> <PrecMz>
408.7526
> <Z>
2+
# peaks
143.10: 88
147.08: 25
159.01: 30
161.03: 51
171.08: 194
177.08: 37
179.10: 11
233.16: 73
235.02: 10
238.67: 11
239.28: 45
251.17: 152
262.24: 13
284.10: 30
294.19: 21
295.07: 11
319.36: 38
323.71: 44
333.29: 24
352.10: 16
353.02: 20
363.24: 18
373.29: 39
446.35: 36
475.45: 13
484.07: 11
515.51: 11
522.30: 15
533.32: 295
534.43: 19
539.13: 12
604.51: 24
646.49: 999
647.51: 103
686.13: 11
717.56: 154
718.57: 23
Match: VAISIWK 99%
Molecular formula: C40H65N9O9; Theoretical neutral mass: 815.4905 Da; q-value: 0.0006; Source protein: DNA-binding transcriptional activator AdeR (adeR, P71073); Residues: 113-119
Peak labels: 646.49: y5 | 533.32: y4 | 171.08: b2 | 717.56: y6 | 647.51: y5 isotope | 143.10: a2 | 323.71: y5²⁺ | 446.35: y3 | 284.10: b3 | 159.01: imm(W) | 147.08: y1 | 333.29: y2 | 718.57: y6 isotope | 534.43: y4 isotope

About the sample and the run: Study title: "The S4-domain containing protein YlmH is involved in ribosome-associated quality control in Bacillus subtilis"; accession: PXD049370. Origin (species): Bacillus subtilis subsp. subtilis str. 168. Experimental condition: strain: 168; material: cells; medium: LB; extract: anti-FLAG affinity pull-down, in-gel tryptic digest. The peptides result from digestion with trypsin. Tandem mass spectra were obtained on Q Exactive Plus. Expect fragment mass errors of up to 0.5 m/z.